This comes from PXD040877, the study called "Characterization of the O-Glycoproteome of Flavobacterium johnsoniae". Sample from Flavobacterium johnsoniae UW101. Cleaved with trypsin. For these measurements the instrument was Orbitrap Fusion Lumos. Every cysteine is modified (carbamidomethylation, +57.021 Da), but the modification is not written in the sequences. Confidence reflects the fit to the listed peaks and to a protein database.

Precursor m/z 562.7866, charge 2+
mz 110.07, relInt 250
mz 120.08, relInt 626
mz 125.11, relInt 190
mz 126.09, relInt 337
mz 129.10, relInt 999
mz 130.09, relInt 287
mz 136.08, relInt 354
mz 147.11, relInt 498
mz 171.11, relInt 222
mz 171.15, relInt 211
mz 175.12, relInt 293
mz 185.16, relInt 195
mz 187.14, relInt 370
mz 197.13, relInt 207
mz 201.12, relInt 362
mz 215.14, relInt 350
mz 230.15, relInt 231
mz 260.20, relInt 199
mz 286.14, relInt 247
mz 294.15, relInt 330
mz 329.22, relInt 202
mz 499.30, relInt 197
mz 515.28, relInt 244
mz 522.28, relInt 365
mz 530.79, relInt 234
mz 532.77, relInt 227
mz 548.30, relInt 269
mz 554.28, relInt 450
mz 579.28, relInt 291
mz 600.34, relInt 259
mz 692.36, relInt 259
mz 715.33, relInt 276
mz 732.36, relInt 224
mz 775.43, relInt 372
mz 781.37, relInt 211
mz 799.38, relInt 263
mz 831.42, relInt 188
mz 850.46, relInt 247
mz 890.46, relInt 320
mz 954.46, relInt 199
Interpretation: [+42.0106]-KDFLADVM[+15.9949]K [probable]
Mods: acetylation on the N-terminus and oxidation on M8
Chemical formula: C50H81N11O16S
Monoisotopic mass: 1123.5583 Da
Mass error: +0.3 ppm
Share of listed intensity explained: 52%
Backbone bonds with an ion: 7 of 8
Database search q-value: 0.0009
Taxon: Flavobacterium johnsoniae
Order not shown by the fragments: A5-D6
What each peak is:
y1 147.11
y2 294.15
y5 579.28
y6 692.36
y8 954.46
b1 171.11
b2 286.14
b6 732.36
b7 831.42
y1-H2O 129.10
y1-NH3 130.09
y2-CH4SO 230.15
y3-CH4SO 329.22
y5-CH4SO 515.28
y7-CH4SO 775.43
y8-CH4SO 890.46
b6-NH3 715.33
precursor-CH4SO²⁺ 530.79
imm. F 120.08